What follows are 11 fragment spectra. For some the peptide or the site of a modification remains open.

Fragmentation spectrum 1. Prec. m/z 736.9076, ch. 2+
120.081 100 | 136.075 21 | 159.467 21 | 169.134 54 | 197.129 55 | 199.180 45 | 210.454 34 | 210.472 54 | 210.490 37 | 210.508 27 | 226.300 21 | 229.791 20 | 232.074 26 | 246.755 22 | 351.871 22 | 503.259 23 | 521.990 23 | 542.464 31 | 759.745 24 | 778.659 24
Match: no peptide assigned

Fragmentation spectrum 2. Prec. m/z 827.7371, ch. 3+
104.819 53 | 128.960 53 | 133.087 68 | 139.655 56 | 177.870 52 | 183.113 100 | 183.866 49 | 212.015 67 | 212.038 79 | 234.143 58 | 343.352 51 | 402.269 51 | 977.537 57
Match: GFLHPKVTC[+71.0371]DGIEEAYTESVSK (possible, 45%)
Fragment matches:
234.143: y2

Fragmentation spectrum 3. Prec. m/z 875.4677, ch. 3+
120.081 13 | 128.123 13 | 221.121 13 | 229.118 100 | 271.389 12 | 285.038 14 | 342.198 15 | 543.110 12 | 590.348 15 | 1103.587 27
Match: IDKMIRQTEAFFAGTIEGAISGIR (possible, 55%)
Fragment matches:
229.118: b2
120.081: imm(F)

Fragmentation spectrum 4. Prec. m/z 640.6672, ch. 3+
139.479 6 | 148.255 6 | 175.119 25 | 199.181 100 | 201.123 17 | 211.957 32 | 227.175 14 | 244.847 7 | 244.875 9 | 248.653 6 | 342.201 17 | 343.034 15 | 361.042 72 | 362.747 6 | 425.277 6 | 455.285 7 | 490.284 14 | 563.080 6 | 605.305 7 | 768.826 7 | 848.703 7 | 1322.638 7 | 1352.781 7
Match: not identified

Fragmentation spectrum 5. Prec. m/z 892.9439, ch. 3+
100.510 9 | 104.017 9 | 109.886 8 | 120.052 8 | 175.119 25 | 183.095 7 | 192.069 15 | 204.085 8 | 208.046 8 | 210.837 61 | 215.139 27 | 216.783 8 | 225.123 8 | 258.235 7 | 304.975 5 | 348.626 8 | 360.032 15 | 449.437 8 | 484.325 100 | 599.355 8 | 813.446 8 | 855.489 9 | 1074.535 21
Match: not identified

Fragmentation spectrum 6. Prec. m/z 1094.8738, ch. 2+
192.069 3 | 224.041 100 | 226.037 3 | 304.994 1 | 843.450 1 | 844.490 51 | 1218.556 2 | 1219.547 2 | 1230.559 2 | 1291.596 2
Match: no confident match

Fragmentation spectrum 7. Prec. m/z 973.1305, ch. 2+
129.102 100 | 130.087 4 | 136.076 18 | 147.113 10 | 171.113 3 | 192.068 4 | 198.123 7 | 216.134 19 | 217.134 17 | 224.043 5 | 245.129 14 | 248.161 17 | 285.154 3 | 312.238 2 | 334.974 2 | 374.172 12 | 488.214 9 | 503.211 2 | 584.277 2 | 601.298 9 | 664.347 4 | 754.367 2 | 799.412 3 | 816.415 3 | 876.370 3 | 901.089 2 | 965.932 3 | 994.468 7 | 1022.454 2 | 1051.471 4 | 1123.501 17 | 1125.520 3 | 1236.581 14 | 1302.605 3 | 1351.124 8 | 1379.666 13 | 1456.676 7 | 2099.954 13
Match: unassigned

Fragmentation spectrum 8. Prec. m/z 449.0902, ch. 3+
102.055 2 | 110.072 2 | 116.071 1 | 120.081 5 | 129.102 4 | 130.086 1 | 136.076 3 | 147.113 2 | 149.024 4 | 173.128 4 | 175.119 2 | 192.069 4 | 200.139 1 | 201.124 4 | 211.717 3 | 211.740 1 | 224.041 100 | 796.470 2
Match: no peptide assigned

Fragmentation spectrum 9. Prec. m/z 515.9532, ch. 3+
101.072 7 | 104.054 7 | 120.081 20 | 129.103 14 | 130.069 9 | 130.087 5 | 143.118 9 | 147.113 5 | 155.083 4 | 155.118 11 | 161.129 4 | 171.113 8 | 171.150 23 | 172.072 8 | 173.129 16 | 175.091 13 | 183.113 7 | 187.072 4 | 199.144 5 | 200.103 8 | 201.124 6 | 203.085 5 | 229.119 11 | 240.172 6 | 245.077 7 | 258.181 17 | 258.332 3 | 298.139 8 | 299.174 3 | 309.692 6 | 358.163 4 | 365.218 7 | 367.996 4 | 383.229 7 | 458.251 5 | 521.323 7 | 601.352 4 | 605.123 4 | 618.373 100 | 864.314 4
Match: unidentified

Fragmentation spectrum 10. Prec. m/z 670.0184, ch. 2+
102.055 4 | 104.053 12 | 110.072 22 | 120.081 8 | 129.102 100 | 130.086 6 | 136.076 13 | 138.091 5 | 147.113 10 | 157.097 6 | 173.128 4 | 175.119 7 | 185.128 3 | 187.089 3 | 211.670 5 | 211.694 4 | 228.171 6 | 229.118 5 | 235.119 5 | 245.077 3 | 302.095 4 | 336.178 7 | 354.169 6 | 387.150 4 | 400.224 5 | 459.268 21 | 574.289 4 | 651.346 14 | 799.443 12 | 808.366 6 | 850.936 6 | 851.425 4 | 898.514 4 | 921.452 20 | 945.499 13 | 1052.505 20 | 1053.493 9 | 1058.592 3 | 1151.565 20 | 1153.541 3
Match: unknown

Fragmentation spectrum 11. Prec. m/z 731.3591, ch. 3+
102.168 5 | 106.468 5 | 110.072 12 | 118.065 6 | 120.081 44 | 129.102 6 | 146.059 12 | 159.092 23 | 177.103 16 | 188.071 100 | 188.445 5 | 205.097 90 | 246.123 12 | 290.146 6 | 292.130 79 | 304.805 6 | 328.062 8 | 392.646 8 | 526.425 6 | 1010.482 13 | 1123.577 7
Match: unknown

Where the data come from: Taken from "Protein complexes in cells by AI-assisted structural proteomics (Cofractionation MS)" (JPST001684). The sample under study is from Bacillus subtilis subsp. subtilis str. 168. enzyme=trypsin. Measured on Q Exactive.